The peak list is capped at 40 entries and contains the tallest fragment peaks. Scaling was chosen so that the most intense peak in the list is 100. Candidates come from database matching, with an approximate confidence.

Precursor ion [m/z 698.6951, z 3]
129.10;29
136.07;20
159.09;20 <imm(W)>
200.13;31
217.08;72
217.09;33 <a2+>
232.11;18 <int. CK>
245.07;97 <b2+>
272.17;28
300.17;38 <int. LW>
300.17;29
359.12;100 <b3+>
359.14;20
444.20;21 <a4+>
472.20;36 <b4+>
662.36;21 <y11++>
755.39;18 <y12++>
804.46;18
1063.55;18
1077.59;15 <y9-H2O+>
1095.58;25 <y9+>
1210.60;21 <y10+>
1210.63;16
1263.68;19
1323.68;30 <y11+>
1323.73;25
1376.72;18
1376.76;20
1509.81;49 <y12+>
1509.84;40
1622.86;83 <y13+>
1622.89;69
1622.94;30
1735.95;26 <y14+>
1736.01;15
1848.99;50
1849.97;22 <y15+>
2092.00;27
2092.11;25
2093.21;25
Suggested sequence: DENILWLDYKNICKVVE 99%
Modifications: none; Calculated monoisotopic mass: 2093.0503 Da; Mass error: +6.3 ppm; Protein: Pyruvate kinase PKM (PKM, P14618); Organism: Homo sapiens; Residues whose order the peaks leave open: D1-E2, Y9-E17

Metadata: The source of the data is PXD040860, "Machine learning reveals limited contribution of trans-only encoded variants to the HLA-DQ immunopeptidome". Origin (species): Homo sapiens. Sample conditions: run type: fraction series; strain: IHW09023; material: HLA-homozygous B lymphoblastoid cells; medium: RPMI with 15% fetal bovine serum and sodium pyruvate; extract: HLA-DQ-bound peptides (SPVL3 antibody affinity eluate); fraction: RP-HPLC fraction 27. No enzymatic digestion preceded the measurement of these peptides. These spectra were measured on TripleTOF 5600.